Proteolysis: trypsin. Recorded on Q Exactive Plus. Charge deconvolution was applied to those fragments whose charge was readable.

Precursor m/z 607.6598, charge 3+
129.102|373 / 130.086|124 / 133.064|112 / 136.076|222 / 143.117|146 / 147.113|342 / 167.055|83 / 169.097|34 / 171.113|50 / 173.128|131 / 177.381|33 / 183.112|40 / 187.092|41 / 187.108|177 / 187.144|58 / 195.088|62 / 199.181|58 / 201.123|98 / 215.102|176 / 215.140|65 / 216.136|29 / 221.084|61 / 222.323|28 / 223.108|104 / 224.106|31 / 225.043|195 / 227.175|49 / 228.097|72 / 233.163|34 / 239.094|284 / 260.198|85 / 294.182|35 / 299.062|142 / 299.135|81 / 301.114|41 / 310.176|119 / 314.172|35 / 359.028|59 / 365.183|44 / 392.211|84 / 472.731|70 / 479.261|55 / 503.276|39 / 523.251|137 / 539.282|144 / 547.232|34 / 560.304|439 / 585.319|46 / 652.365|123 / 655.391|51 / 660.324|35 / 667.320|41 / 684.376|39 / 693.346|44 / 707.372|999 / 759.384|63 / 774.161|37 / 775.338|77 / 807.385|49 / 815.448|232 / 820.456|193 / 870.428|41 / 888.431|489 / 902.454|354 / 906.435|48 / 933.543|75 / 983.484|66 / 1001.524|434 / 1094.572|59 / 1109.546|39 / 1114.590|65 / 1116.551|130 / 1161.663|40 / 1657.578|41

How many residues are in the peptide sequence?
16 residues in total.

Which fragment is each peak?
y6 = 707.372, b8 = 888.431, y5 = 560.304, b9 = 1001.524, y1-H2O = 129.102, y1 = 147.113, y7 = 820.456, DV-CO internal = 187.108, DV internal = 215.102, a2 = 173.128, y1-NH3 = 130.086, b2 = 201.123, y2 = 260.198, y8 = 933.543, b10 = 1114.590, b7 = 759.384, LL-CO internal = 199.181, LL internal = 227.175, b8-H2O = 870.428, GNE internal = 301.114, y10 = 1161.663, b2-H2O = 183.112, y4 = 503.276, b6 = 660.324

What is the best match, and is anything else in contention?
ISSEKDVELLFGNELK, very high

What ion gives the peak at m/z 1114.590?
For m/z 1114.590, the assignment is b10: the first 10 residues (ISSEKDVELL), charge 1+.

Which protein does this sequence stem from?
Antitoxin component YwqK of the YwqJK toxin-antitoxin module (SAMN05444388_10951, A0A1M5RYM3), residues 737 to 752.